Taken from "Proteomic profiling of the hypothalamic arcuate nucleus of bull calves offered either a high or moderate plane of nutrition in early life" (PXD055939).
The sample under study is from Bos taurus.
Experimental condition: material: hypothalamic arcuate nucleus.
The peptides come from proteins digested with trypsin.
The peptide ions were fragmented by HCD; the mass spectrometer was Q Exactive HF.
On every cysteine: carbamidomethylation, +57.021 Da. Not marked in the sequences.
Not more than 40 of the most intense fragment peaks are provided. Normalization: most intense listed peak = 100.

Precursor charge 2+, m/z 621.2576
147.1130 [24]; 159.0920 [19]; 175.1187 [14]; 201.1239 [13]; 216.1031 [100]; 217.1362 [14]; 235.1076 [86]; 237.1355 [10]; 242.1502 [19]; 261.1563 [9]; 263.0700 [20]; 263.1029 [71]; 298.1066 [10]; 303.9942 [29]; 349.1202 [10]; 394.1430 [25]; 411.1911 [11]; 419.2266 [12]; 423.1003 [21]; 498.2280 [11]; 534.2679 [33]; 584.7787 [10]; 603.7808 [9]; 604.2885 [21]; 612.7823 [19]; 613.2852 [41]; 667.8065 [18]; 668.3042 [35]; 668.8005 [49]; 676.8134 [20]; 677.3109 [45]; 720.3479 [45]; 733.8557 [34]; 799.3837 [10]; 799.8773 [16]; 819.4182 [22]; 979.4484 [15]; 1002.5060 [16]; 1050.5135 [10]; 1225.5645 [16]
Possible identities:
1. M[Oxidation]DCVWSNWK: 99%
Formula: C54H76N14O16S2 | Monoisotopic mass: 1240.5005 Da | Mass error: +0.1 ppm | Explained intensity: 20% | Measured neutral mass: 1240.501 Da | Stretches of unproven order: M1-D2, S6-W8
Fragment annotation: 147.1130 y1, 159.0920 imm W, 263.0700 b2, 423.1003 b3, 534.2679 y4, 720.3479 y5, 819.4182 y6, 979.4484 y7